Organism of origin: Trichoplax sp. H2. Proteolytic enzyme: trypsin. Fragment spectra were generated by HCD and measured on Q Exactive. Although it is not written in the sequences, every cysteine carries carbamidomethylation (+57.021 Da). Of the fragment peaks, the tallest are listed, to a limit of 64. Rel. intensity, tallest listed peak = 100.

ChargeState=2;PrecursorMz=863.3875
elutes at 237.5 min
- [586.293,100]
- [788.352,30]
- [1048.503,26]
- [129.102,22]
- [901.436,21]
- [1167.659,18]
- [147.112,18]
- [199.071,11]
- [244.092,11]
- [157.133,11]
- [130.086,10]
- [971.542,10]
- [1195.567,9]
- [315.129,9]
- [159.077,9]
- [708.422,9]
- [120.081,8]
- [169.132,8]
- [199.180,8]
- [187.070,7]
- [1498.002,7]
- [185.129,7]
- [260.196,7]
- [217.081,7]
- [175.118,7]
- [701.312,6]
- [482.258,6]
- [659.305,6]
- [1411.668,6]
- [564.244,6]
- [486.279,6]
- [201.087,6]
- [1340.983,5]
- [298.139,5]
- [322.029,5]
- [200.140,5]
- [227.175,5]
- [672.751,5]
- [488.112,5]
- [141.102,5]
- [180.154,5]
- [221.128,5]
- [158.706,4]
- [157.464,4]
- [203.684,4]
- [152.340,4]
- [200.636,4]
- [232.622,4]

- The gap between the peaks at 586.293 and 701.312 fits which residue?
  Gap: 115.019 | Match: aspartate (D) | Residue mass: 115.027

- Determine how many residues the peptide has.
  A total of 15 residues.

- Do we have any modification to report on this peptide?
  Modifications to report: none.

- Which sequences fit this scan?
  * DAQDTFFLSDPENAR [almost certain]

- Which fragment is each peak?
  175.118 -> y1, 586.293 -> y5, 701.312 -> y6, 788.352 -> y7, 901.436 -> y8, 1048.503 -> y9, 1195.567 -> y10, 187.070 -> b2, 315.129 -> b3, 159.077 -> a2, 199.071 -> internal DT-18, 217.081 -> internal DT, 244.092 -> internal QD, 120.081 -> imm F

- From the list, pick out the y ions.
  y1, y5, y6, y7, y8, y9 and y10.

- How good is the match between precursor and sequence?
  Computed m/z 863.3894, giving -2.2 ppm error.

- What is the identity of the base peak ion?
  The peak at m/z 586.293 is assigned to y5, which represents the last 5 residues (PENAR), charge 1+.